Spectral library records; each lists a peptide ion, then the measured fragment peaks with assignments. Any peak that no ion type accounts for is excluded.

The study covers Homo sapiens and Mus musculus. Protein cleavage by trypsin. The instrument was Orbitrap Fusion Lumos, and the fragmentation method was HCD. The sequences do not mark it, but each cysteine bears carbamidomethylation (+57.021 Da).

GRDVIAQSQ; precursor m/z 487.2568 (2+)
147.0764 48 y1
197.1028 3 b2-17
200.1030 5 internal AQ
216.0980 13 y2-18
217.0819 22 y2-17
234.1086 78 y2
269.1248 3 internal AQS-18
287.1348 2 internal AQS
306.6770 3 b6^2
329.1569 6 b3
344.1569 6 y3-18
345.1405 4 y3-17
362.1673 2 y3
400.2289 5 a4
405.2164 2 b8-18^2
411.2000 3 b4-17
415.1939 4 y4-18
416.1776 4 y4-17
428.2258 15 b4
433.2040 4 y4
513.3153 15 a5
524.2784 2 b5-17
541.3093 59 b5
584.3516 15 a6
612.3461 58 b6
712.4100 24 a7
723.3783 2 b7-17
740.4045 100 b7
799.4410 18 a8
809.4252 12 b8-18
810.4124 7 b8-17
827.4365 29 b8
Confidence in the match: 0.99

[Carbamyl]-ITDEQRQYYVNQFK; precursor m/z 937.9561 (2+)
147.1129 50 y1
157.0973 14 b1
243.1091 30 internal NQ
276.1713 13 y2-18
294.1816 100 y2
342.1775 14 internal VNQ
390.1792 13 internal NQF
404.2296 17 y3-18
405.2139 34 y3-17
422.2404 30 y3
519.2566 31 y4-17
536.2834 81 y4
539.2512 10 b8^2
635.3513 31 y5
751.8736 14 y11^2
752.3741 22 y11^2+i
786.3745 21 b6
798.4153 25 y6
914.4326 30 b7
929.4430 60 prec-17^2
1049.4969 13 a8
1060.4714 18 b8-17
1077.4948 64 b8
1212.5653 15 a9
1213.5654 16 a9+i
1223.5320 16 b9-17
1224.5356 24 b9-17+i
1240.5579 63 b9
1241.5601 70 b9+i
1311.6298 33 a10
1312.6322 37 a10+i
1322.6011 28 b10-17
1339.6251 78 b10
1340.6289 81 b10+i
1436.6425 21 b11-17
1453.6680 42 b11
1454.6699 67 b11+i
1553.7281 12 a12
1564.7032 12 b12-17
1565.6989 17 b12-17+i
1581.7229 27 b12
1701.7969 20 y13-17
Confidence in the match: 0.85

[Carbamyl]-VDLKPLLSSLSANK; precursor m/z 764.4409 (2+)
143.0815 2 b1
147.1129 4 y1
173.1284 2 internal LS-28
183.1494 2 internal PL-28
201.1236 3 internal LS
211.1443 2 internal PL
229.1184 2 internal DL
242.1865 9 internal LK
244.1291 2 y2-17
258.1087 18 b2
261.1561 4 y2
315.1668 1 y3-17
332.1935 2 y3
343.1980 10 a3
357.2145 2 internal DLK
371.1929 10 b3
419.2259 4 y4
515.3006 3 y10^2
532.3124 1 y5
579.3484 6 y11^2
619.3431 2 y6
635.8914 4 y12^2
693.4045 4 y13^2
706.3740 6 y7
755.9312 4 prec-17^2
819.4559 5 y8
932.5399 2 y9
1011.5840 3 y10-18
1012.5723 4 y10-17
1029.5942 100 y10
1157.6887 8 y11
Confidence in the match: 0.90

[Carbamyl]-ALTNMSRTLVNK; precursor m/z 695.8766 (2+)
147.1128 34 y1
200.1393 12 a2
228.1344 41 b2
243.1455 9 y2-18
244.1294 27 y2-17
261.1560 100 y2
311.1716 14 b3-18
329.1823 20 b3
360.2246 24 y3
425.2146 10 b4-18
531.7905 9 y9^2
582.3138 29 y10^2
582.8152 31 y10^2+i
638.8558 26 y11^2
639.3571 35 y11^2+i
686.8716 12 prec-18^2
687.3683 42 prec-17^2
687.8658 44 prec-17^2+i
730.4578 7 y6
800.4637 8 y7-17
817.3978 10 b7
817.4886 29 y7
918.4476 21 b8
948.5289 20 y8
1003.5318 11 a9
1031.5299 44 b9
1045.5490 15 y9-17
1062.5715 49 y9
1102.6016 24 a10
1113.5758 8 b10-17
1130.5970 74 b10
1131.6000 85 b10+i
1146.5944 16 y10-17
1163.6178 44 y10
1164.6204 47 y10+i
1244.6412 25 b11
Confidence in the match: 0.85